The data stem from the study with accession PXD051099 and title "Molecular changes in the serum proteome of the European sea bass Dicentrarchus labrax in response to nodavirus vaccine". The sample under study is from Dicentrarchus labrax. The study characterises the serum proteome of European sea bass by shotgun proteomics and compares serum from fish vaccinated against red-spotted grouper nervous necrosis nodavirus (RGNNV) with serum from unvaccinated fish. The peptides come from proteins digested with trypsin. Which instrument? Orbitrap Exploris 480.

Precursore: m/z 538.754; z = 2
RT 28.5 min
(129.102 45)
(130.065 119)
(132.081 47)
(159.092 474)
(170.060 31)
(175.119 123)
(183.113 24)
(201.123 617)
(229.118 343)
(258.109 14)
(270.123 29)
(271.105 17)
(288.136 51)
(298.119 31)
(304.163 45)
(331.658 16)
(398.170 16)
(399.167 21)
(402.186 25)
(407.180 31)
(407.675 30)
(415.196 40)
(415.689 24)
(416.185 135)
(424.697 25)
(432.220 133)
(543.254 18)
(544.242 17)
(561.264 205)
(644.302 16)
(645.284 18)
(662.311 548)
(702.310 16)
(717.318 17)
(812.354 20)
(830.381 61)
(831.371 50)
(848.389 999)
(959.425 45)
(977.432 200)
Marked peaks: immonium W 159.09, y1 175.12, a2 201.12, b2 229.12, int EQ 258.11, int WT-H2O 270.12, int WT 288.14, y2 304.16, y5++ 331.66, b3 415.20, y6-H2O++ 415.69, y6-NH3++ 416.19, y6++ 424.70, y3 432.22, y4-H2O 543.25, y4 561.26, y5-H2O 644.30, b5 645.28, y5 662.31, y6-H2O 830.38, y6 848.39, y7-H2O 959.43, y7 977.43
Plausible peptides:
* VEWTEQER: secure
Explained intensity: 88%
Bond coverage: 7 of 7
Source protein: Hemoglobin beta embryonic-2 (LOC127373149, A0A1L6V011)
Location: 2-9
Protein's organism: Dicentrarchus labrax
Measured neutral mass: 1075.493 Da